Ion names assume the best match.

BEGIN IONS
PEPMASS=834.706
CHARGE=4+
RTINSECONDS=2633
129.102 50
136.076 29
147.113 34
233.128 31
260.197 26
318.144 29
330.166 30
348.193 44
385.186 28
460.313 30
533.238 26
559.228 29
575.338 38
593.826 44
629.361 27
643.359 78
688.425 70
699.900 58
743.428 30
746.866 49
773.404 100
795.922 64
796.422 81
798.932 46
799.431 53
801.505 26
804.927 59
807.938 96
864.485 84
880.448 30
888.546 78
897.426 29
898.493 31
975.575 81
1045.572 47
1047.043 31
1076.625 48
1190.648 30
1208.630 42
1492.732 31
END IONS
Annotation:
147.113 y1 +K
260.197 y2 +L
460.313 y4 +SI
575.338 y5 +D
688.425 y6 +I
801.505 y7 +L
888.546 y8 +S
975.575 y9 +S
1076.625 y10 +T
1190.648 y11 +N
804.927 y15^2+
593.826 b11^2+
643.359 b12^2+ +V
699.900 b13^2+ +I
743.428 b14^2+ +S
807.938 b15^2+ +E
864.485 b16^2+ +I
129.102 y1-H2O
795.922 y15-H2O^2+
796.422 y15-NH3^2+
798.932 b15-H2O^2+
799.431 b15-NH3^2+
318.144 PYG internal
330.166 ISE internal
533.238 PYGTN internal
136.076 imm Y
Suggested sequence: AKISQSDKNTLVISEIPYGTNTSSLIDSILK (prob. 0.99)
Modified residues: none
Elemental formula: C146H247N37O51
Bonds covered: 16 of 30
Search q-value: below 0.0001
From protein: DNA topoisomerase (ATP-hydrolyzing) (Celly_2984, F0RCR9)
Organism: Cellulophaga lytica
Precursor neutral mass: 3334.795 Da
Residues whose order the peaks leave open: A1-L11, P17-T20, S28-I29

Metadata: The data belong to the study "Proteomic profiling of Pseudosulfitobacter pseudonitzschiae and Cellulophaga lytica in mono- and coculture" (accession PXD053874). The study's record names Cellulophaga lytica and Pseudosulfitobacter pseudonitzschiae. Cells harvested from RMAR agar plates, lysed in SDS/DTT buffer by sonication, digested using protein aggregation capture on microparticles; nano-LC (nLC1000) Orbitrap Exploris 480 data-dependent MS/MS, label-free quantification with MaxQuant. The sample: material: cells from agar colonies; medium: RMAR agar (1.2% agar). Proteins were subjected to digestion with trypsin. Instrument = Orbitrap Exploris 480; fragmentation = HCD.